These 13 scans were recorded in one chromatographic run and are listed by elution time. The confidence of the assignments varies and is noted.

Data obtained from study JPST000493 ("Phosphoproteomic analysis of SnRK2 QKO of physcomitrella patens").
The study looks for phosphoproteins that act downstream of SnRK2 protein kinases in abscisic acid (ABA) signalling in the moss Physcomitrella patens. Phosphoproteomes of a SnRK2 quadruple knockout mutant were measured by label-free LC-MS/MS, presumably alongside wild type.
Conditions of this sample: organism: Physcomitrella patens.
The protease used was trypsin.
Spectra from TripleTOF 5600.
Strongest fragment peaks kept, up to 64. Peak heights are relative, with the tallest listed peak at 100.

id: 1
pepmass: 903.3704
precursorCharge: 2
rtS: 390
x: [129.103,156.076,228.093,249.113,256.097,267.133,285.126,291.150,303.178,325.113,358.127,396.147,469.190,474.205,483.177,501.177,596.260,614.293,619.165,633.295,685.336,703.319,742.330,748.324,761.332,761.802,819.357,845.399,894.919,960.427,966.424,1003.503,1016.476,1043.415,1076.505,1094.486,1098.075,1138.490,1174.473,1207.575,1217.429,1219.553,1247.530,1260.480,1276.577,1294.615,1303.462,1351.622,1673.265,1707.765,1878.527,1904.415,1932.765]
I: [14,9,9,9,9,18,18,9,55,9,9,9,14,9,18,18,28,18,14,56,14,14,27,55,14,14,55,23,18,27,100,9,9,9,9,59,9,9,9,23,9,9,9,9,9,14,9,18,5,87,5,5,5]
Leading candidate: S(ph)ASEGSLQFADSGADQR
ID confidence: moderate, 65%
Next best: SAS(ph)EGSLQFADSGADQR, very weak, 30%
Localization is not certain.
Measured neutral mass: 1804.726 Da
Peak assignments for the first candidate: 303.178 y2; 633.295 y6; 748.324 y7; 819.357 y8; 966.424 y9; 1094.486 y10; 1207.575 y11; 1294.615 y12; 1351.622 y13; 1260.480 b12; 1276.577 y12-H2O; 742.330 b8-H3PO4

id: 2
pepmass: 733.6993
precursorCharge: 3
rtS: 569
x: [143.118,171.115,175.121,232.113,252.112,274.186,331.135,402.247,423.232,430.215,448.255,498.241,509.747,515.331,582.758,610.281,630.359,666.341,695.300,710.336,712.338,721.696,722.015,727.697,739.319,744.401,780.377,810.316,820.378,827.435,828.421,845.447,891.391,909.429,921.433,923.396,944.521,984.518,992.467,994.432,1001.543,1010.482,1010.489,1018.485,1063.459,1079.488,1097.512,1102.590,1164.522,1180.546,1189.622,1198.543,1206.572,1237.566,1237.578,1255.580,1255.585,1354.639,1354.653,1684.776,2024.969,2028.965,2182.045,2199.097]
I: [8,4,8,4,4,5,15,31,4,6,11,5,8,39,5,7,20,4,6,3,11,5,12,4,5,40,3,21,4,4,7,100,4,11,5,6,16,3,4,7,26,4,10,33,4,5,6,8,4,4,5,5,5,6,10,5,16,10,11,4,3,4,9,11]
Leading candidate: AVC(cam)VVHNETSTGVTNDIGAVR
ID confidence: very strong, 99%
Chemical formula: C90H151N29O33S
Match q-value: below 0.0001
Measured neutral mass: 2198.076 Da
Peak assignments: 175.121 y1; 274.186 y2; 402.247 y4; 515.331 y5; 630.359 y6; 744.401 y7; 845.447 y8; 423.232 y8^2+; 944.521 y9; 1001.543 y10; 1102.590 y11; 1189.622 y12; 2028.965 y19; 171.115 b2; 430.215 b4; 666.341 b6; 780.377 b7; 909.429 b8; 1010.482 b9; 1097.512 b10; 1198.543 b11; 1255.580 b12; 1354.639 b13; 1684.776 b16; 2024.969 b20; 827.435 y8-H2O; 828.421 y8-NH3; 984.518 y10-NH3; 992.467 b9-H2O; 1079.488 b10-H2O; 1180.546 b11-H2O; 1237.566 b12-H2O; 143.118 a2; 727.697 prec-H2O^3+; 2199.097 prec; 252.112 int. HN

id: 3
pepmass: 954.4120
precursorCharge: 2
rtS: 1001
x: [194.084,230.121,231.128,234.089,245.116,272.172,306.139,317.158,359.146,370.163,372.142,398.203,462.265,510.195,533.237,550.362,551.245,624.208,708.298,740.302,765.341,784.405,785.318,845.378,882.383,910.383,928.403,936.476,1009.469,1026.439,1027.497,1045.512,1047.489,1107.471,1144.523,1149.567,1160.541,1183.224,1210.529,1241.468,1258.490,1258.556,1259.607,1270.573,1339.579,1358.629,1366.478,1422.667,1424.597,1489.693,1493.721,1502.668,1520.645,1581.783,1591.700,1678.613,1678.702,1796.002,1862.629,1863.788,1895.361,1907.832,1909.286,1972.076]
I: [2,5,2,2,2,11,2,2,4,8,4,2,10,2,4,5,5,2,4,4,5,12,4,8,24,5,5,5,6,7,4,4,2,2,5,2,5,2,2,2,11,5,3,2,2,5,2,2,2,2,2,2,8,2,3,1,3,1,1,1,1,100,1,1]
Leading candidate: TQSAYVDNFPSTSGT(ph)PR
ID confidence: weak, 60%
Next best: TQSAYVDNFPSTS(ph)GTPR, very weak, 20%; TQSAYVDNFPST(ph)SGTPR, very weak, 10%; TQSAYVDNFPS(ph)TSGTPR, very weak, 10%
Localization is not certain.
Measured neutral mass: 1906.809 Da
Peak assignments for the first candidate: 272.172 y2; 785.318 y7; 882.383 y8; 1258.490 y11; 1520.645 y13; 1591.700 y14; 1678.702 y15; 551.245 b5; 765.341 b7; 1026.439 b9; 1210.529 b11; 784.405 y8-H3PO4; 1045.512 y10-H3PO4; 1160.541 y11-H3PO4; 1241.468 y11-NH3; 1259.607 y12-H3PO4; 1339.579 y12-H2O; 1422.667 y13-H3PO4; 1493.721 y14-H3PO4; 533.237 b5-H2O

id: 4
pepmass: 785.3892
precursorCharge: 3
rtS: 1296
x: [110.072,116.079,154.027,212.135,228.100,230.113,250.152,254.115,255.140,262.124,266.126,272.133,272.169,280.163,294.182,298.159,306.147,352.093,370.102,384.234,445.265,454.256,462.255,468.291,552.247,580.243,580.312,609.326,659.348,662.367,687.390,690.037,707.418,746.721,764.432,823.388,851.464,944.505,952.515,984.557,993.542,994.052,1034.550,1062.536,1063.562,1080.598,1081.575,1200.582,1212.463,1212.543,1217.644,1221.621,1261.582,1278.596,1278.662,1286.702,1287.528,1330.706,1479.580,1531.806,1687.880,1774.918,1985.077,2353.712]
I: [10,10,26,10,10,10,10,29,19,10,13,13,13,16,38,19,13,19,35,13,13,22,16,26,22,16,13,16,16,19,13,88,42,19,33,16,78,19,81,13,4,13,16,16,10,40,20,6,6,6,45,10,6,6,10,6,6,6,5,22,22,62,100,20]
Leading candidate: STT(ph)PISGVSNLHQTSGPAAPVPR
ID confidence: moderate, 80%
Next best: S(ph)TTPISGVSNLHQTSGPAAPVPR, very weak, 10%; ST(ph)TPISGVSNLHQTSGPAAPVPR, very weak, 5%
Localization is not certain.
Measured neutral mass: 2353.146 Da
Peak assignments for the first candidate: 272.169 y2; 468.291 y4; 707.418 y7; 764.432 y8; 851.464 y9; 952.515 y10; 1080.598 y11; 1217.644 y12; 609.326 y12^2+; 1330.706 y13; 1531.806 y15; 1687.880 y17; 1774.918 y18; 944.505 y19^2+; 1985.077 y20; 370.102 b3; 580.243 b5; 1063.562 y11-NH3; 1034.550 y21-H3PO4^2+; 352.093 b3-H2O; 230.113 int. QT; 266.126 int. HQ; 294.182 int. PVP; 110.072 immonium H

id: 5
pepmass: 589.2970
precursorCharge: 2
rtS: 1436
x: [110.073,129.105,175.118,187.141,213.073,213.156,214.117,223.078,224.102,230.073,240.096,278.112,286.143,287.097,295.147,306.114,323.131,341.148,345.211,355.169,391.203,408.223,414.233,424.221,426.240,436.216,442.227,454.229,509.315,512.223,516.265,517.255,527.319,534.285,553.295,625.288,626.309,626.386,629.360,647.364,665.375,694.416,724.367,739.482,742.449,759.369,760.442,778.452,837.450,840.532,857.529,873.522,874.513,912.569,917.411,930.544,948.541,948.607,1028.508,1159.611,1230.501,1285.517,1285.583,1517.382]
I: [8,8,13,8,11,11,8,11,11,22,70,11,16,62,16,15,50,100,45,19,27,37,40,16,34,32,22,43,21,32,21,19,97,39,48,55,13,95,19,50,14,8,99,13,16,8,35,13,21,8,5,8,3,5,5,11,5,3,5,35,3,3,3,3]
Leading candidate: (pyro)-QQTLVLS(ph)PTK
ID confidence: very strong, 98%
Chemical formula: C49H85N12O19P
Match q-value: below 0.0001
Measured neutral mass: 1176.579 Da
Peak assignments: 345.211 y3; 625.288 y5; 724.367 y6; 837.450 y7; 240.096 b2; 341.148 b3; 454.229 b4; 553.295 b5; 414.233 y4-H3PO4; 527.319 y5-H3PO4; 626.386 y6-H3PO4; 739.482 y7-H3PO4; 840.532 y8-H3PO4; 323.131 b3-H2O; 436.216 b4-H2O

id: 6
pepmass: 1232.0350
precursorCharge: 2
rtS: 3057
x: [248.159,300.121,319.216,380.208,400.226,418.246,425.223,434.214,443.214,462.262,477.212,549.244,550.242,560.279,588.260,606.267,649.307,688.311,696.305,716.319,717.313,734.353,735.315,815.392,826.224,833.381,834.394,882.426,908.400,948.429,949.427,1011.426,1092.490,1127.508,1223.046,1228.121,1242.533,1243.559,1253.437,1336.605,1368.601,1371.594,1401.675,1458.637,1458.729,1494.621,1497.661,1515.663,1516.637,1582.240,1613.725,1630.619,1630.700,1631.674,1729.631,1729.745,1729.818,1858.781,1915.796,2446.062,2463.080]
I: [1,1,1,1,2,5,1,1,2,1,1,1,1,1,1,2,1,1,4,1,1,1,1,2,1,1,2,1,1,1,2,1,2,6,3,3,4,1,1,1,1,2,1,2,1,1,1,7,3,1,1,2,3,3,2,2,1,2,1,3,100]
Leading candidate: EAIEYQVDGSEDTGSSVFDDATK
ID confidence: very strong, 99%
Chemical formula: C103H155N25O45
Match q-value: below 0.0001
Measured neutral mass: 2462.055 Da
Peak assignments: 248.159 y2; 549.244 y5; 882.426 y8; 1127.508 y11; 1242.533 y12; 1371.594 y13; 1458.637 y14; 1515.663 y15; 1630.700 y16; 1729.745 y17; 443.214 b4; 606.267 b5; 948.429 b8; 1092.490 b10; 1494.621 b14; 1497.661 y15-H2O; 588.260 b5-H2O; 716.319 b6-H2O; 717.313 b6-NH3; 815.392 b7-H2O; 1223.046 prec-H2O^2+; 2463.080 prec

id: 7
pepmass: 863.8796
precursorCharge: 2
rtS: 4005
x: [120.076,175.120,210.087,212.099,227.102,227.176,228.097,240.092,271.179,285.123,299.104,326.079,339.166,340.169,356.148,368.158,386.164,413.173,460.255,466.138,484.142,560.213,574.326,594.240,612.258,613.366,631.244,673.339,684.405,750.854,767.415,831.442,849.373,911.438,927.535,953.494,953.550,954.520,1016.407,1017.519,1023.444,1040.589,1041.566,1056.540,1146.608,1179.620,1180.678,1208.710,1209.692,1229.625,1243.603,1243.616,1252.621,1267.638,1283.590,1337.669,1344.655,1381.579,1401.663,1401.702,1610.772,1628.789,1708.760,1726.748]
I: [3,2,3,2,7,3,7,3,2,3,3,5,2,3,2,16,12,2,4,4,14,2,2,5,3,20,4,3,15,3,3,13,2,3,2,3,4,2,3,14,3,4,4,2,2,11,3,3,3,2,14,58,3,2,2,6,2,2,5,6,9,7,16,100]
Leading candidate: S(ph)SAGTPEWM(ox)APEVLR
ID confidence: moderate, 65%
Next best: SS(ph)AGTPEWM(ox)APEVLR, very weak, 30%
Localization is not certain.
Measured neutral mass: 1725.745 Da
Peak assignments for the first candidate: 175.120 y1; 613.366 y5; 684.405 y6; 831.442 y7; 1017.519 y8; 1243.616 y10; 1344.655 y11; 1401.702 y12; 326.079 b3; 484.142 b5; 271.179 y2-NH3; 1179.620 y10-CH4SO; 228.097 b3-H3PO4; 285.123 b4-H3PO4; 386.164 b5-H3PO4; 466.138 b5-H2O; 612.258 b7-H3PO4; 1016.407 b10-H3PO4; 1726.748 prec

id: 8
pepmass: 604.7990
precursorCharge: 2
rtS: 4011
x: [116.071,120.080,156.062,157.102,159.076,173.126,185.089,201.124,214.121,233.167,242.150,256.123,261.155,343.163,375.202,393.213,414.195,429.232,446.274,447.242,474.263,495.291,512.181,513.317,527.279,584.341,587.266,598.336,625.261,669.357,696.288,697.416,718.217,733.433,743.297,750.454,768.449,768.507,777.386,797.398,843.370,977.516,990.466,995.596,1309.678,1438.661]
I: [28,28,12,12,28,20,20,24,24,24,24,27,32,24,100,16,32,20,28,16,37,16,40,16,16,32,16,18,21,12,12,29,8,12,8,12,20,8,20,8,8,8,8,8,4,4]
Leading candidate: SIIQAAIASAS(ph)P
ID confidence: strong, 90%
Next best: SIIQAAIAS(ph)ASP, very weak, 5%
Localization is not certain.
Chemical formula: C49H86N13O20P
Measured neutral mass: 1207.583 Da
Peak assignments for the first candidate: 116.071 y1; 512.181 y5; 625.261 y6; 696.288 y7; 201.124 b2; 584.341 b6; 697.416 b7; 768.449 b8; 185.089 y2-H3PO4; 343.163 y4-H3PO4; 414.195 y5-H3PO4; 527.279 y6-H3PO4; 669.357 y8-H3PO4; 990.466 y10-H2O; 495.291 b5-H2O; 750.454 b8-H2O; 173.126 a2

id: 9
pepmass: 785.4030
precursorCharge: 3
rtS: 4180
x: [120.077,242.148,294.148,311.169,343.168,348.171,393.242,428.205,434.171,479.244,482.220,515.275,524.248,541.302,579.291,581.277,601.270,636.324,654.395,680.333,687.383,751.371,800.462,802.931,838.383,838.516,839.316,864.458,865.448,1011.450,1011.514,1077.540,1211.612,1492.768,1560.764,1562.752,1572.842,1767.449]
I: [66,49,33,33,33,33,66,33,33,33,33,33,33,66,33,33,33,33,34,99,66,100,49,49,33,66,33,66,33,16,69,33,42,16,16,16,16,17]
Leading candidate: ALLQDIAIM(ox)TGAEFIATDLGM(ox)K
ID confidence: strong, 90%
Chemical formula: C103H172N24O34S2
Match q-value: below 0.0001
Measured neutral mass: 2353.187 Da
Peak assignments: 294.148 y2; 579.291 y5; 680.333 y6; 751.371 y7; 864.458 y8; 1011.514 y9; 1211.612 y11; 541.302 b5; 654.395 b6; 838.516 b8; 800.462 y8-CH4SO

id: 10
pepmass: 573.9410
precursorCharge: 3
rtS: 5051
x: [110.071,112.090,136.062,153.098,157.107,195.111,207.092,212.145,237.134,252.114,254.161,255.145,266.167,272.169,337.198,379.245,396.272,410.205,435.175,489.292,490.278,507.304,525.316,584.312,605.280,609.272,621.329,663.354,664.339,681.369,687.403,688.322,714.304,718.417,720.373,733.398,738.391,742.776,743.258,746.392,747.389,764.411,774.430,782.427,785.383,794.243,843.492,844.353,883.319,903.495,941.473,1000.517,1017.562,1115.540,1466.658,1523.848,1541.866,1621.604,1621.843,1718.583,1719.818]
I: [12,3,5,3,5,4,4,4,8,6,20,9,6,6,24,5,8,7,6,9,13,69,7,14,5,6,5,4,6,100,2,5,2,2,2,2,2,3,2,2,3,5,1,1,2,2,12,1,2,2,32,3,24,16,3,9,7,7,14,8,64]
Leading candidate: RPGLT(ph)PRT(ph)PPSQPR
ID confidence: strong, 90%
Chemical formula: C67H116N24O25P2
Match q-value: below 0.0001
Measured neutral mass: 1718.801 Da
Peak assignments: 272.169 y2; 584.312 y5; 681.369 y6; 1115.540 y9; 1466.658 y12; 254.161 b2; 605.280 b5; 157.107 y1-H2O; 255.145 y2-NH3; 663.354 y6-H2O; 664.339 y6-NH3; 764.411 y7-H3PO4; 1017.562 y9-H3PO4; 237.134 b2-NH3; 507.304 b5-H3PO4; 941.473 b8-H3PO4; 1719.818 prec; 195.111 int. PP; 410.205 int. PPSQ; 435.175 int. T(ph)PR

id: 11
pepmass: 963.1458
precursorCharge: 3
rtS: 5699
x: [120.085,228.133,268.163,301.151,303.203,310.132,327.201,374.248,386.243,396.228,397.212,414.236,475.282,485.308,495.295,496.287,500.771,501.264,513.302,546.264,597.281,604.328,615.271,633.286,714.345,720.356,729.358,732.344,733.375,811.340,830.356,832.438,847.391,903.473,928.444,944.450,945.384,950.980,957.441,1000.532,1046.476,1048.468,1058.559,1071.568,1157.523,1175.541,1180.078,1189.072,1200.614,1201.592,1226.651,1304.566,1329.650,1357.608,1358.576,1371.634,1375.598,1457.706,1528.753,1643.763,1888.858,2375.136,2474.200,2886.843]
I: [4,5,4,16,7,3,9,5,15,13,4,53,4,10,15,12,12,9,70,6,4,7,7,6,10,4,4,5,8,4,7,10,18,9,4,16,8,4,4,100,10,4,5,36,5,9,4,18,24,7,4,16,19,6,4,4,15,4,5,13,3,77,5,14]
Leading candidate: SVNLVPETFASVDAQEEAPAVEETAGVK
ID confidence: very strong, 99%
Chemical formula: C125H199N31O47
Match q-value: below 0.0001
Measured neutral mass: 2886.416 Da
Peak assignments: 303.203 y3; 475.282 y5; 604.328 y6; 733.375 y7; 832.438 y8; 903.473 y9; 1000.532 y10; 500.771 y10^2+; 1071.568 y11; 1200.614 y12; 1329.650 y13; 1457.706 y14; 729.358 y14^2+; 1528.753 y15; 1643.763 y16; 2375.136 y23; 2474.200 y24; 301.151 b3; 414.236 b4; 513.302 b5; 1058.559 b10; 720.356 y14-H2O^2+; 396.228 b4-H2O; 397.212 b4-NH3; 495.295 b5-H2O; 1226.651 b12-H2O; 386.243 a4; 485.308 a5; 228.133 int. NL; 268.163 int. PAV; 327.201 int. VNL; 633.286 int. PETFAS

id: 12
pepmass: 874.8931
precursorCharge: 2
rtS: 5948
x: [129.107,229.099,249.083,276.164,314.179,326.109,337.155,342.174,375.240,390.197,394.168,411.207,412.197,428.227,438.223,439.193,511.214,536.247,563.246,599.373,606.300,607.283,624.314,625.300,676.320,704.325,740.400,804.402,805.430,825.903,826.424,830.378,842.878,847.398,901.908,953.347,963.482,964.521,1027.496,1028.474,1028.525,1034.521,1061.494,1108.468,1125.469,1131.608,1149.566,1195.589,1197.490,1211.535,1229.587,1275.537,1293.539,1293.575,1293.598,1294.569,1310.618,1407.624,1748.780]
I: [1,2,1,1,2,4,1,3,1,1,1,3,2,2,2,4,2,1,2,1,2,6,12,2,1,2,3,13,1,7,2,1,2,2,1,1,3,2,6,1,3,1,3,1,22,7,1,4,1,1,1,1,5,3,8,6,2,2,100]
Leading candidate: GGGGINPAPGS(ph)PM(ox)ANVTR
ID confidence: strong, 90%
Chemical formula: C68H114N23O27PS
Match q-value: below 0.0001
Measured neutral mass: 1747.772 Da
Peak assignments: 276.164 y2; 375.240 y3; 804.402 y7; 1125.469 y10; 563.246 y10^2+; 1293.575 y12; 1407.624 y13; 229.099 b4; 342.174 b5; 624.314 b8; 1027.496 y10-H3PO4; 1108.468 y10-NH3; 1195.589 y12-H3PO4; 1275.537 y12-H2O; 439.193 b6-NH3; 536.247 b7-NH3; 606.300 b8-H2O; 607.283 b8-NH3; 704.325 b9-NH3; 847.398 b11-H3PO4; 825.903 prec-H3PO4^2+; 1748.780 prec

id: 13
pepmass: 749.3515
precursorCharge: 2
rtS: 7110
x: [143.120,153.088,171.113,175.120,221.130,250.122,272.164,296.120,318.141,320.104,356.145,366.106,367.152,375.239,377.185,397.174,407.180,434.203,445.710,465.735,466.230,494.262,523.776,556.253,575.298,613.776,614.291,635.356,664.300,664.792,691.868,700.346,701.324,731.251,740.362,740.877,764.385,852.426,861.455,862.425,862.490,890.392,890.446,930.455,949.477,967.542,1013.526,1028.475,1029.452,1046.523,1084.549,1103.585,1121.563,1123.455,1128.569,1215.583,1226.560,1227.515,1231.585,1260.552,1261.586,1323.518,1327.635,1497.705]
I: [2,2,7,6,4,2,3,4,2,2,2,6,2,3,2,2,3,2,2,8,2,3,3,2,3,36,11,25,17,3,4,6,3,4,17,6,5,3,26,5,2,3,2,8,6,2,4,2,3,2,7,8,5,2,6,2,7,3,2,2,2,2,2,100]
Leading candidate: AVTPTS(ph)PEPYTVR
ID confidence: strong, 85%
Next best: AVTPT(ph)SPEPYTVR, very weak, 10%
Localization is not certain.
Chemical formula: C63H101N16O24P
Measured neutral mass: 1496.688 Da
Peak assignments for the first candidate: 175.120 y1; 375.239 y3; 635.356 y5; 764.385 y6; 861.455 y7; 1226.560 y10; 613.776 y10^2+; 664.300 y11^2+; 171.113 b2; 272.164 b3; 1123.455 b10; 930.455 y8-H3PO4; 465.735 y8-H3PO4^2+; 556.253 y9-H2O^2+; 1128.569 y10-H3PO4; 862.425 b9-H3PO4; 143.120 a2; 740.362 prec-H2O^2+; 1497.705 prec; 366.106 int. PTS(ph)